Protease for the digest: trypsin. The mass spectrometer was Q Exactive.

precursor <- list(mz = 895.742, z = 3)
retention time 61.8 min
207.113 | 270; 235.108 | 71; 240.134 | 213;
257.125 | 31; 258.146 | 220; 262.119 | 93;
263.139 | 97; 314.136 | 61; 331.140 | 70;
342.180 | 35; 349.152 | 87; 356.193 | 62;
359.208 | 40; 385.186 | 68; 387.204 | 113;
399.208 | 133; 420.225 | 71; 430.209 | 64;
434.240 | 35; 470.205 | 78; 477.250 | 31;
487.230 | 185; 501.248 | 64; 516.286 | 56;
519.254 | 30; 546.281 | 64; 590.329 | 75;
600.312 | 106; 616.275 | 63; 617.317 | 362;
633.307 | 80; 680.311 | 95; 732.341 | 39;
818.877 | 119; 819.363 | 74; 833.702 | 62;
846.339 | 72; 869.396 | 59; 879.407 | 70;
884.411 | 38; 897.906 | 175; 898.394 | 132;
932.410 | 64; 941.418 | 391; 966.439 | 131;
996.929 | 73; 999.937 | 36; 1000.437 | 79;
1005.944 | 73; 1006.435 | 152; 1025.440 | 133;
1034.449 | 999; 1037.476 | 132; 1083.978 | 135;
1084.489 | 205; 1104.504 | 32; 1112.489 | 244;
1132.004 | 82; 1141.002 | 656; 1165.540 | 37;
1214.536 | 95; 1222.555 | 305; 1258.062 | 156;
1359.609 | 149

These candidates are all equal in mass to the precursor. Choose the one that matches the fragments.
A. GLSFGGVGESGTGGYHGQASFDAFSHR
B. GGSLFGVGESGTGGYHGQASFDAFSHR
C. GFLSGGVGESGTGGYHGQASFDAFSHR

A

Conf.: confident, 99%
Marked peaks:
207.113,SF-CO internal
235.108,SF internal
240.134,b_3-H2O
257.125,GQA internal
258.146,b_3
262.119,FGG internal
349.152,SFGG internal
387.204,b_4-H2O
399.208,y_3
501.248,b_6-H2O
519.254,b_6
546.281,y_4
600.312,b_7-H2O
617.317,y_5
680.311,y_12++
732.341,y_6
818.877,y_15++
869.396,y_16++
879.407,y_7
897.906,y_17++
932.410,y_18-H2O++
941.418,y_18++
966.439,y_8
996.929,y_19-H2O++
1005.944,y_19++
1025.440,y_20-H2O++
1034.449,y_20++
1037.476,y_9
1083.978,y_21++
1084.489,y_21++ isotope
1112.489,y_22++
1132.004,y_23-H2O++
1141.002,y_23++
1165.540,y_10
1214.536,y_24++
1222.555,y_11
1258.062,y_25++
1359.609,y_12